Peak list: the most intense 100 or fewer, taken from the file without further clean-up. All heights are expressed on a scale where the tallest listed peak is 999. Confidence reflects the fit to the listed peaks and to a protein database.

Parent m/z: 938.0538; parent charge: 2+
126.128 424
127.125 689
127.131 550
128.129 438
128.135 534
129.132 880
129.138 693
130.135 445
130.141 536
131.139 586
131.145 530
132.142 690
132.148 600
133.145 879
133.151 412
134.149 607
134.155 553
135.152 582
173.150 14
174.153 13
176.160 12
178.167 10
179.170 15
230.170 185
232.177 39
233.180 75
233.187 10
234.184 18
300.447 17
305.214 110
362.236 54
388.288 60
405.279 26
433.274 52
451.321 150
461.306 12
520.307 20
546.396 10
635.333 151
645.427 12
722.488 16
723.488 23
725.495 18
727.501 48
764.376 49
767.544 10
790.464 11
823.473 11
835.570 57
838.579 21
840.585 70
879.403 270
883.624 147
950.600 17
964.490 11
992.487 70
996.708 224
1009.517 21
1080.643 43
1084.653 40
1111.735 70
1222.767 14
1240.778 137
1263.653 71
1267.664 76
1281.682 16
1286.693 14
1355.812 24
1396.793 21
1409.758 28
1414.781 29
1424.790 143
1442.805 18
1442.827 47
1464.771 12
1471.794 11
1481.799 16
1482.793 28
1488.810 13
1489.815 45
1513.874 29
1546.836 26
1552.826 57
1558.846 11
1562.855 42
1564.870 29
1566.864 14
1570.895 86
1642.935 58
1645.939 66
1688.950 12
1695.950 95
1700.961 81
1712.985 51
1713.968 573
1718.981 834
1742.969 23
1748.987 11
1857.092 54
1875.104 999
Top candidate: [+304.2071]-GASDEDIK[+304.2071]K[+304.2071] (confidence 0.60); alternatively [+304.2071]-GASDEDLK[+304.2071]K[+304.2071] (confidence 0.40)
Measured neutral mass: 1874.093 Da
Labelled peaks (top candidate): 1875.104 prec | 129.132 tag reporter | 133.145 tag reporter | 129.138 tag reporter | 132.142 tag reporter | 127.125 tag reporter | 134.149 tag reporter | 132.148 tag reporter | 131.139 tag reporter | 135.152 tag reporter | 134.155 tag reporter | 127.131 tag reporter | 130.141 tag reporter | 128.135 tag reporter | 131.145 tag reporter | 130.135 tag reporter | 128.129 tag reporter | 126.128 tag reporter | 133.151 tag reporter | 879.403 b6 | 996.708 y3 | 635.333 b4 | 451.321 y1 | 883.624 y2 | 1424.790 b8 | 1240.778 y5 | 305.214 intact tag | 1111.735 y4 | 992.487 b7 | 362.236 b1 | 433.274 b2 | 764.376 b5 | 1442.827 y7 | 1513.874 y8 | 405.279 a2 | 1355.812 y6 | 1396.793 a8 | 520.307 b3 | 1222.767 y5-H2O | 964.490 a7 | 790.464 int. EDIK[+304.2071]

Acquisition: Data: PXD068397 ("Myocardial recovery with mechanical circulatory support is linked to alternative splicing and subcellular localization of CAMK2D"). Derived from Homo sapiens. The digest was prepared with trypsin. The instrument was Q Exactive HF-X. Fragments with a clear isotope pattern were recalculated as singly charged ions.